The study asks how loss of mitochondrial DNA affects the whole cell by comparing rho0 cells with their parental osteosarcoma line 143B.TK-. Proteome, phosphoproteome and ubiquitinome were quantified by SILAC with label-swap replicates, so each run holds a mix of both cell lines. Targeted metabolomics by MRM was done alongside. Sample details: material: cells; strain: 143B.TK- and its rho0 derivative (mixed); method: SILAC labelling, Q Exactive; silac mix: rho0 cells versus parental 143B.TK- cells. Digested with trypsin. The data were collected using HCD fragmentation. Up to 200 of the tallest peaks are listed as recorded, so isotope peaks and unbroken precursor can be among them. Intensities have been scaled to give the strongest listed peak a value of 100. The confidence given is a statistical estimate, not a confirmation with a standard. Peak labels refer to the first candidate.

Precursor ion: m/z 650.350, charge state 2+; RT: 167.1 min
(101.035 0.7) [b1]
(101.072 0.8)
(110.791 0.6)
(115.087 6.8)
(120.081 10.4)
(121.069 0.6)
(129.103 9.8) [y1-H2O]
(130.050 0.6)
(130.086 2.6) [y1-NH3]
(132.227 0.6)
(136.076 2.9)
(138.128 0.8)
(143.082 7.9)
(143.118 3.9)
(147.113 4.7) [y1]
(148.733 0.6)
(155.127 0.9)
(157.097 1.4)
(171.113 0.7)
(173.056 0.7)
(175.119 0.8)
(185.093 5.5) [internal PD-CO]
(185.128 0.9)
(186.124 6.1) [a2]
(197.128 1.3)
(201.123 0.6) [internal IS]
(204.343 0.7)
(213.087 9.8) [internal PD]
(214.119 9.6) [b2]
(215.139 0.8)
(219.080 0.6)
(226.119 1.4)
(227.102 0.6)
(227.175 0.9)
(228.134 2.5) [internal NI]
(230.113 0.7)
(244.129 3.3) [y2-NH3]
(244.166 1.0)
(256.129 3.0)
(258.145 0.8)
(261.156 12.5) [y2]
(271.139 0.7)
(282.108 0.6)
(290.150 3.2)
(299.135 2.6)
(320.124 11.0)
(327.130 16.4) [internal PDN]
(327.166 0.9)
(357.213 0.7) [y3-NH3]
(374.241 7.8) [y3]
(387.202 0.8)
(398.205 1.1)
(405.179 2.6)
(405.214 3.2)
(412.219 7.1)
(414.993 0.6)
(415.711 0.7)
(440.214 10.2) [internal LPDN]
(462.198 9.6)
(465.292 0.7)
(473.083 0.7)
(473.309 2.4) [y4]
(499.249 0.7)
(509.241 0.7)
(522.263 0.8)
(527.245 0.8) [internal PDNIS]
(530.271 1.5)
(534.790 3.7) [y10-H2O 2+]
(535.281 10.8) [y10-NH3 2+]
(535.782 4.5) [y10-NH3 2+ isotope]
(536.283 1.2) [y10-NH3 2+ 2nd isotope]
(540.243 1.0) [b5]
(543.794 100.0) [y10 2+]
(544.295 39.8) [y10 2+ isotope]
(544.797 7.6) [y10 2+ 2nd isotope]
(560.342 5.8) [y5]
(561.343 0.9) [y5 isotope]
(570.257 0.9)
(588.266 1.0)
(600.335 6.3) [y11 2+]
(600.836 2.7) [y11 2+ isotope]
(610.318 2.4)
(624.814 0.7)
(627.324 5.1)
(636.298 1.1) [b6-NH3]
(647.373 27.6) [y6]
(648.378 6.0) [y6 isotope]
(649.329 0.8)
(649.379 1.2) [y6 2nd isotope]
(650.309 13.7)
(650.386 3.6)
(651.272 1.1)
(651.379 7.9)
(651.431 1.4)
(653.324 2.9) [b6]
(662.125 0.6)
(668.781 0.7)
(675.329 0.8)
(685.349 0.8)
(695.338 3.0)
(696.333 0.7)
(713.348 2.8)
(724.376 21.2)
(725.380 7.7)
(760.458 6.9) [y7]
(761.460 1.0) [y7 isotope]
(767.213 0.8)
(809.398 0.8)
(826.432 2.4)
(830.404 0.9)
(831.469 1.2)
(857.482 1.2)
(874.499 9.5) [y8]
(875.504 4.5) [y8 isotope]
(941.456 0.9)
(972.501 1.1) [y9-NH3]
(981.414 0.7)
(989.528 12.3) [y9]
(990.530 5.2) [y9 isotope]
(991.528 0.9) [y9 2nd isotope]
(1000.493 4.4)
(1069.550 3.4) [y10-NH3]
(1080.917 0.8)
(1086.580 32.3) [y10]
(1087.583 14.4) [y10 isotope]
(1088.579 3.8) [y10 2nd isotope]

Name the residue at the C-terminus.
Lysine, K.

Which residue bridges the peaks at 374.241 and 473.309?
The peaks are 99.068 apart, matching valine (V) with residue mass 99.068.

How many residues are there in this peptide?
Its length is 12 residues.

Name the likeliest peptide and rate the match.
1) [+43.0058]-GLPDNISSVLNK, firm

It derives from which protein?
UTP--glucose-1-phosphate uridylyltransferase (UGP2, Q16851), residues 96 to 107.

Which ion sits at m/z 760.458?
m/z 760.458 is assigned as y7, that is, the last 7 residues (ISSVLNK), charge 1+.

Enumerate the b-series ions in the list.
b1, b2, b5 and b6.